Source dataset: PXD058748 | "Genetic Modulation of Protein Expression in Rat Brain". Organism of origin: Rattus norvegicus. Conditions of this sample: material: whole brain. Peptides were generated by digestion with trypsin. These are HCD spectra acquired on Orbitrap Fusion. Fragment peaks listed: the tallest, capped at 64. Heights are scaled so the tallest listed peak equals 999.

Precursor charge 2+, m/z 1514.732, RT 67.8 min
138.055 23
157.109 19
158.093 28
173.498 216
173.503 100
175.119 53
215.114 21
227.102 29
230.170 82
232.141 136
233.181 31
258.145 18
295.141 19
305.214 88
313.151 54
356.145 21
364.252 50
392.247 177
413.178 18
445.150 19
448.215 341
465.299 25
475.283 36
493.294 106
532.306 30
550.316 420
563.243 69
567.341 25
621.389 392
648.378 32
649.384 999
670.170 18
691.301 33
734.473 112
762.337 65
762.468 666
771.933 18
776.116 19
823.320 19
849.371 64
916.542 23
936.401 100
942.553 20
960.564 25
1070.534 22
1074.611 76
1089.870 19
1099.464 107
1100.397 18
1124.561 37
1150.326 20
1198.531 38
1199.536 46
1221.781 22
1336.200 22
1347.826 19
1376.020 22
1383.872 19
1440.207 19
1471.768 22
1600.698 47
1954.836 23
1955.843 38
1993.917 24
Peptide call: [TMTpro]-STGVLPTNPEESWQVYSSAQDSEGR
Certainty: high, 99%
Modifications: a TMTpro tag on the N-terminus; Matched intensity: 82%; Backbone bonds with an ion: 17 of 24; Protein: Noelin (Olfm1, Q62609); Position in protein: 48-72; Protein's organism: Rattus norvegicus; Order taken from the database: P6-T7, P9-Q14, S22-E23
Ions assigned:
157.109 y1-H2O+
158.093 y1-NH3+
175.119 y1+
215.114 y2-NH3+
227.102 int(PE)
232.141 y2+
258.145 int(TGV)
295.141 int(PTN-H2O)
305.214 cleaved tag
313.151 int(PTN)
356.145 int(PEE)
364.252 a1+
392.247 b1+
448.215 y4+
465.299 a2+
475.283 b2-H2O+
493.294 b2+
532.306 b3-H2O+
550.316 b3+
563.243 y5+
621.389 a4+
649.384 b4+
691.301 y6+
734.473 a5+
762.337 y7+
762.468 b5+
849.371 y8+
936.401 y9+
942.553 b7-H2O+
960.564 b7+
1074.611 b8+
1099.464 y10+
1198.531 y11+
1199.536 y11+ 13C
1954.836 y17+
1955.843 y17+ 13C